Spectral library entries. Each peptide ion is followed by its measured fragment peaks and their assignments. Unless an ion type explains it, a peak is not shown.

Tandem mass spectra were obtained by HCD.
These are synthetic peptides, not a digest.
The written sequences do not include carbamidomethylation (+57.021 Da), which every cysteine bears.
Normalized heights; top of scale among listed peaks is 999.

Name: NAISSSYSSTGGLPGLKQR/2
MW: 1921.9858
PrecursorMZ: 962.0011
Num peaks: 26
158.092 362 a2
175.118 130 y1
186.088 561 b2
281.157 83 b3-H2O
299.170 526 b3
303.180 85 y2
368.190 91 b4-H2O
369.176 81 b4-NH3
386.203 147 b4
431.273 136 y3
455.227 97 b5-H2O
542.258 93 b6-H2O
600.843 107 y12^2
698.432 999 y6
812.917 113 y16^2
860.960 102 y17-NH3^2
868.528 119 y8
925.558 424 y9
953.480 90 prec-NH3^2
1026.612 303 y10
1113.633 431 y11
1200.662 602 y12
1363.730 408 y13
1450.758 279 y14
1537.781 346 y15
1624.830 569 y16
How sure: 99%

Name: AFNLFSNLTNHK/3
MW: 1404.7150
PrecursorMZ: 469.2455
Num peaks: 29
120.081 165 Imm-F
147.112 10 y1
191.118 412 a2
200.139 78 internal NL-CO
219.113 187 b2
228.134 52 internal NL
262.119 19 internal FN
333.155 62 b3
363.699 13 y6^2
375.202 36 internal FNL
398.215 17 y3
407.214 46 y7^2
445.566 64 y11^3
463.242 18 prec-H2O^3
463.571 61 prec-NH3^3
472.237 10 y8-NH3^2
480.748 221 y8^2
499.262 54 y4
537.290 187 y9^2
585.307 26 y10-H2O^2
585.799 117 y10-NH3^2
594.312 999 y10^2
612.349 22 y5
659.333 47 y11-NH3^2
667.847 144 y11^2
726.392 28 y6
813.423 85 y7
943.465 11 y8-NH3
960.490 81 y8
How sure: 99%